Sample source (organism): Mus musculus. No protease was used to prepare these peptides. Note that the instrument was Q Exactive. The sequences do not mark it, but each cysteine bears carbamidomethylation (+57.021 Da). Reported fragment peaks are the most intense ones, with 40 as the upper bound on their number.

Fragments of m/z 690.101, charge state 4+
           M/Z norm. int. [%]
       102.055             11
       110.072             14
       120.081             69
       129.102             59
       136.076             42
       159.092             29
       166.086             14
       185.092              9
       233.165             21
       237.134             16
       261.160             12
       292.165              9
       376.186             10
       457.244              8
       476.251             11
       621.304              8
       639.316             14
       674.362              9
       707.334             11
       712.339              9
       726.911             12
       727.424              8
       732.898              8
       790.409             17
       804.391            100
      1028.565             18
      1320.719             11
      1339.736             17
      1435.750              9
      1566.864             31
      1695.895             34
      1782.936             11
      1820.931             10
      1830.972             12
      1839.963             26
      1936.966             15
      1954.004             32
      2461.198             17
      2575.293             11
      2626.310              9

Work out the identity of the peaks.
* 166.086 = y1
* 457.244 = y3
* 707.334 = y5
* 804.391 = y6
* 261.160 = b2
* 376.186 = b3
* 1339.736 = b12
* 726.911 = b13²⁺
* 1566.864 = b14
* 1695.895 = b15
* 1782.936 = b16
* 1839.963 = b17
* 1954.004 = b18
* 1936.966 = b18-NH3
* 2575.293 = b23-NH3
* 233.165 = a2
* 185.092 = int PS
* 292.165 = int YK
* 476.251 = int PSYK
* 639.316 = int PSYKY
* 102.055 = imm(E)
* 120.081 = imm(F)
* 136.076 = imm(Y)

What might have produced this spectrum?
FLDPSGKVRPEIINESGNPSYKYF (confidence 99%)

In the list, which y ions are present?
y1, y3, y5 and y6.

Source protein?
Thioredoxin domain-containing protein 12 (Txndc12, Q9CQU0), residues 115 to 138.